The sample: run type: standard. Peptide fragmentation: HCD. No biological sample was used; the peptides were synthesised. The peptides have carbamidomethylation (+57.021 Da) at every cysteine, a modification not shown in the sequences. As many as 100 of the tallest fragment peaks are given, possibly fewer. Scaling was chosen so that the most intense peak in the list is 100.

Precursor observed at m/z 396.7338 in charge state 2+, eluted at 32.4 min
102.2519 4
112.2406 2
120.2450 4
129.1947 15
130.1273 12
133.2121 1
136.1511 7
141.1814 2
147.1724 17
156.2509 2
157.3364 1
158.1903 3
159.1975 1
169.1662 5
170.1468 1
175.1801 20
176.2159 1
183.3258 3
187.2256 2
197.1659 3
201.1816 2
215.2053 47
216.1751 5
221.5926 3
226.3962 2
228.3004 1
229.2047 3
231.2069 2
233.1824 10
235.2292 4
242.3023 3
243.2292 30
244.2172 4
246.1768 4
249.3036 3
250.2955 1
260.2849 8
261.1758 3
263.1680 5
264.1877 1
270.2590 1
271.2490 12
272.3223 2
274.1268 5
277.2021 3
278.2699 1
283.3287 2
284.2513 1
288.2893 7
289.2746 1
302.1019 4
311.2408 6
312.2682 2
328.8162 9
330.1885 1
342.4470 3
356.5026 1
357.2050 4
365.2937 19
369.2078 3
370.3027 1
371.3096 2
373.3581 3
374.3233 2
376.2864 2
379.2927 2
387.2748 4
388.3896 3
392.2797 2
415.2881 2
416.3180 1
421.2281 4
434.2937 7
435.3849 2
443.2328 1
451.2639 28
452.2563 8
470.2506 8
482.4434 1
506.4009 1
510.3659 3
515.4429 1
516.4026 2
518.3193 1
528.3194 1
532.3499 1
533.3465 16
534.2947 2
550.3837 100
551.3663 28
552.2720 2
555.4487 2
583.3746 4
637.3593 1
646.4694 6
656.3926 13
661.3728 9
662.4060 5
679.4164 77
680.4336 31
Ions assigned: none
What it could be: no reliable match
Observed mass: 791.453 Da